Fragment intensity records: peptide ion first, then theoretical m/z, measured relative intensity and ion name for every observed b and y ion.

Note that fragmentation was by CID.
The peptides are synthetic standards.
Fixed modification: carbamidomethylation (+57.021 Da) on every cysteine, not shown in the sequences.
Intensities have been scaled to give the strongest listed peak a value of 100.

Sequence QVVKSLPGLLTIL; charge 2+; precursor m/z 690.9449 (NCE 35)
245.1860 9 y2
327.2027 4 b3
346.2336 9 y3
459.3177 26 y4
518.3317 17 b10^2+
542.3297 9 b5
568.8555 96 b11^2+
577.3813 17 y11^2+
625.3976 61 b12^2+
629.4232 4 y6
655.4138 87 b6
726.4760 100 y7
752.4665 4 b7
839.5601 4 y8
922.5720 39 b9
926.5921 4 y9
1035.6561 39 b10
1054.6870 9 y10
1136.7037 22 b11
1153.7555 9 y11

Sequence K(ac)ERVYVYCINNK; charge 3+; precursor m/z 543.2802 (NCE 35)
228.6319 1 b3^2+
261.1557 4 y2
300.1554 2 b2
324.6603 15 y5^2+
359.6978 29 b5^2+
375.1987 27 y3
406.1920 92 y6^2+
409.2320 75 b6^2+
456.2565 16 b3
488.2827 59 y4
490.7636 57 b7^2+
537.2579 4 y8^2+
555.3250 10 b4
570.7789 42 b8^2+
627.3210 16 b9^2+
648.3134 95 y5
664.8427 5 y10^2+
684.3425 8 b10^2+
718.3882 55 b5
729.3639 2 y11^2+
741.3639 9 b11^2+
811.3767 90 y6
817.4567 100 b6
910.4451 14 y7
980.5200 13 b7
1140.5507 3 b8

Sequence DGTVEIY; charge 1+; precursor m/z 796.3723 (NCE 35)
274.1034 1 b3
373.1718 4 b4
424.2078 5 y3
502.2144 29 b5
523.2762 2 y4
615.2985 100 b6

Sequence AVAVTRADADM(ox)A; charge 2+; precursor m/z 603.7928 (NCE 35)
237.0903 13 y2
242.1499 12 b3
341.2183 14 b4
352.1173 29 y3
423.1544 22 y4
428.2378 1 b9^2+
442.2660 7 b5
483.2215 4 y9^2+
485.7513 9 b10^2+
518.7401 34 y10^2+
538.1813 18 y5
559.2690 100 b11^2+
568.2742 6 y11^2+
598.3671 8 b6
669.4042 20 b7
765.3196 15 y7
784.4312 47 b8
855.4683 58 b9
866.3672 50 y8
965.4357 19 y9
970.4952 36 b10
1036.4728 35 y10